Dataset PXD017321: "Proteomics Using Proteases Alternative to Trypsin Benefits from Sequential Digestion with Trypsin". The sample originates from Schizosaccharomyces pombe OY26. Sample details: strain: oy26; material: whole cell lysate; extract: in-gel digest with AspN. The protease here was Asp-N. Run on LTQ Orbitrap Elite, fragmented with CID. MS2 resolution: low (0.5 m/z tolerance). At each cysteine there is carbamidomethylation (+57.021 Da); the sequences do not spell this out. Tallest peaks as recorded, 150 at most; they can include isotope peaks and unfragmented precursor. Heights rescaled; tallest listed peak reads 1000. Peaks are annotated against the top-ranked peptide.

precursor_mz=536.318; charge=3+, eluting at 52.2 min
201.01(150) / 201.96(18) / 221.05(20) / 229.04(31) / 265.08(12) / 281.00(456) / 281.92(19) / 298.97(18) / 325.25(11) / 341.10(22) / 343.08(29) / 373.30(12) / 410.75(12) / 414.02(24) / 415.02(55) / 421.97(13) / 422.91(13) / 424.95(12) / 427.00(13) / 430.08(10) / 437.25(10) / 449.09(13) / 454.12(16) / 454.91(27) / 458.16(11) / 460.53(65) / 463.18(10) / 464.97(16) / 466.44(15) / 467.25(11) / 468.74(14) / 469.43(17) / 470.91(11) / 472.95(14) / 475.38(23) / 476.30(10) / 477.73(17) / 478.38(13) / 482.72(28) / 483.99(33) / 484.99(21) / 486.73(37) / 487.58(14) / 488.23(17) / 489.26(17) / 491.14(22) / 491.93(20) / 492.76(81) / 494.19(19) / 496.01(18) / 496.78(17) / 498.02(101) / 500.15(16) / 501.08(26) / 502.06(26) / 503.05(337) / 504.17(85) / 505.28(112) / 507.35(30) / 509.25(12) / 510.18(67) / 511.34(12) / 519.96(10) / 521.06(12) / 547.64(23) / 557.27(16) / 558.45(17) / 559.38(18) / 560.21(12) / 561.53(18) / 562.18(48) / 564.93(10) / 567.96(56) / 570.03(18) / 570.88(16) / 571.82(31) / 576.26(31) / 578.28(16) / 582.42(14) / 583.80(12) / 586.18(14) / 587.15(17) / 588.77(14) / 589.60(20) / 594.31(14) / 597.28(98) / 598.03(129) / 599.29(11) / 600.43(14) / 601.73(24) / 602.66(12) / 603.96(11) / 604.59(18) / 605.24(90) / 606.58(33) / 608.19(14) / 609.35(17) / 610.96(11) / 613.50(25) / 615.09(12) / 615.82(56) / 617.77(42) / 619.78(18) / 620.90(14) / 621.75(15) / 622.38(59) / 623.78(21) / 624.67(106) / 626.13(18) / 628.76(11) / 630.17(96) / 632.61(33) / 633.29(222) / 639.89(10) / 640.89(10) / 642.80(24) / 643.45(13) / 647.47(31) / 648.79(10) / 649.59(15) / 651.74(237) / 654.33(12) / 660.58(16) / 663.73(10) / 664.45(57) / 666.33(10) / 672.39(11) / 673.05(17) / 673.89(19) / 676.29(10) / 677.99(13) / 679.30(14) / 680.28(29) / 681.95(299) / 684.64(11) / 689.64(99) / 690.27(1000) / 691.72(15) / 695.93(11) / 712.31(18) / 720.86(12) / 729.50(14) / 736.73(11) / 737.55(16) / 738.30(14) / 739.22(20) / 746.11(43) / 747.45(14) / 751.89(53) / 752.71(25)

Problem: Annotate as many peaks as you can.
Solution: 201.01 a_2, 229.04 b_2, 343.08 b_3, 492.76 b_13^3 or b_9^2, 498.02 y_13^3, 505.28 y_8^2, 510.18 y_4, 511.34 y_4+i, 597.28 y_10^2, 633.29 y_11^2, 681.95 b_12^2, 690.27 y_12^2

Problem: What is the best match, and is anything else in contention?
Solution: DINAAITKRNHKLL
Match confidence: very high

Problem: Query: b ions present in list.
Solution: b2, b3 and b12.

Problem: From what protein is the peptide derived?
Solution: Protein hob3 (hob3, Q9UUM7), residues 127 to 140.